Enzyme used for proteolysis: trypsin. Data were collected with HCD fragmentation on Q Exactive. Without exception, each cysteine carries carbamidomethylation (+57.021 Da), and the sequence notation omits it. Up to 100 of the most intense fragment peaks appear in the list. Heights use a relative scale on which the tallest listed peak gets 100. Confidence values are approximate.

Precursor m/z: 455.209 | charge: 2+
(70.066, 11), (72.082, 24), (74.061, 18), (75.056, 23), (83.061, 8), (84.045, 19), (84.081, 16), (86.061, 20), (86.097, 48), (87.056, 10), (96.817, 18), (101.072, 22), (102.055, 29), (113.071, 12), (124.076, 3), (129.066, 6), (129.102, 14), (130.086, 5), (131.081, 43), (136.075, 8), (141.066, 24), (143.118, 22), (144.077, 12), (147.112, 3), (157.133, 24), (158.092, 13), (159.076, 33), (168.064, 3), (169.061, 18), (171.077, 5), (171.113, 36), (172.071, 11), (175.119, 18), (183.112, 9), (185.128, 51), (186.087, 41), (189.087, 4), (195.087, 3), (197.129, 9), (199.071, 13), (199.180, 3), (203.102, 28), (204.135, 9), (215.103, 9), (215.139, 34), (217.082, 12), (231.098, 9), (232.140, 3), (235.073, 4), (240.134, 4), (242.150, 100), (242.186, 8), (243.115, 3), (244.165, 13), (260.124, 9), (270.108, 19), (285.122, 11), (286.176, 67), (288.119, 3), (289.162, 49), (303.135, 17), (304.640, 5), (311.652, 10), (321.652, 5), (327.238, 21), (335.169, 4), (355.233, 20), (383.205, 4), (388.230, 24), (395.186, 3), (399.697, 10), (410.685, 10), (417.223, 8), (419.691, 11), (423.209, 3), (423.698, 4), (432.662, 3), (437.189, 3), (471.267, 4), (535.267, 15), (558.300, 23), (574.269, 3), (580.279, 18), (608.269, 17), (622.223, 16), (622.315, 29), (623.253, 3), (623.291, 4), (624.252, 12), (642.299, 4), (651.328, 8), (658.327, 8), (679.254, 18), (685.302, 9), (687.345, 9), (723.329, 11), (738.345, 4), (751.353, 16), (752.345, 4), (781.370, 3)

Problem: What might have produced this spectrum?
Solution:
1. ASESM(+15.99)VGGR (high)

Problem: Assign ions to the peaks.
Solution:
- 289.162: y3
- 131.081: a2
- 159.076: b2
- 102.055: immonium E
- 388.230: y4
- 72.082: immonium V
- 141.066: b2-H2O
- 558.300: y6-CH4SO
- 84.045: immonium E-H2O
- 270.108: b3-H2O
- 175.119: y1
- 535.267: y5
- 158.092: y1-NH3
- 419.691: y8^2
- 311.652: y6^2
- 410.685: y8-H2O^2
- 260.124: a3
- 687.345: y7-CH4SO
- 471.267: y5-CH4SO
- 232.140: y2
- 423.209: precursor-CH4SO^2
- 288.119: b3

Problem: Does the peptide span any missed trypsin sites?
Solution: No site was missed.

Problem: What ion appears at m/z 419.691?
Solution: That's y8^2 at m/z 419.691, in other words the last 8 residues (SESMVGGR), charge 2+.

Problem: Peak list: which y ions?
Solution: y1, y2, y3, y4, y5, y6 and y8.

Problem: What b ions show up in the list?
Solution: b2 and b3.